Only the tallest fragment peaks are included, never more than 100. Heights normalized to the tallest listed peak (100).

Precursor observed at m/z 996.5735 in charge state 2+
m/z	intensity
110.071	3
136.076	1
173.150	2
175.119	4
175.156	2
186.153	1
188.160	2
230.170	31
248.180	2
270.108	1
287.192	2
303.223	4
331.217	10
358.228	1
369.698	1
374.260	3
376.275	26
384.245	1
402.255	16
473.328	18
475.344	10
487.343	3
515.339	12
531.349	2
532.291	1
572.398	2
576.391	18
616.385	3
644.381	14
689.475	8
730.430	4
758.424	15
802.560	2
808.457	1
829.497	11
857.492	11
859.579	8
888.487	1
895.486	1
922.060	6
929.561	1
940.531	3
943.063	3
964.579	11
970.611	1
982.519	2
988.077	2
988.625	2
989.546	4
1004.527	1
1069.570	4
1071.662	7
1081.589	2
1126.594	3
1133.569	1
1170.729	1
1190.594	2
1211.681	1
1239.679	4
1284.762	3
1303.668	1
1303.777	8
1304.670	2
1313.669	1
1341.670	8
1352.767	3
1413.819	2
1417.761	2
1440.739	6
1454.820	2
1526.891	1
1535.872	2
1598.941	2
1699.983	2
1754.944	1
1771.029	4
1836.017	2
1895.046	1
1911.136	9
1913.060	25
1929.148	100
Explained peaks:
376.28 → y1
475.34 → y2
576.39 → y3
689.48 → y4
802.56 → y5
859.58 → y6
988.63 → y7
331.22 → b1
402.26 → b2
515.34 → b3
644.38 → b4
758.42 → b5
857.49 → b6
1004.53 → b7
1133.57 → b8
1190.59 → b9
1303.67 → b10
970.61 → y7-H2O
1071.66 → y8-CH4SO
1170.73 → y9-CH4SO
1284.76 → y10-CH4SO
1413.82 → y11-CH4SO
1526.89 → y12-CH4SO
384.25 → b2-H2O
940.53 → b7-CH4SO
1069.57 → b8-CH4SO
1126.59 → b9-CH4SO
1239.68 → b10-CH4SO
1352.77 → b11-CH4SO
303.22 → a1
374.26 → a2
487.34 → a3
616.39 → a4
730.43 → a5
829.50 → a6
964.58 → prec-CH4SO^2+
230.17 → tag ion
Matches:
  (+229.16)-TALENVM(+15.99)EGLITVK(+229.16) (prob. 99%)
Molecular formula: C82[13C]8H156N18[15N]2O27S
Calculated monoisotopic mass: 1991.1379 Da
Mass error: -2.7 ppm
Neutral mass: 1991.132 Da

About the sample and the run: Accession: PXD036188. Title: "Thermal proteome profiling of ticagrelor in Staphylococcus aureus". The specimen is from Staphylococcus aureus. Recorded for this sample: tmt mix: ticagrelor doses and temperatures (2D thermal proteome profiling). Digestion of the proteins employed trypsin. The peptides were measured on Q Exactive.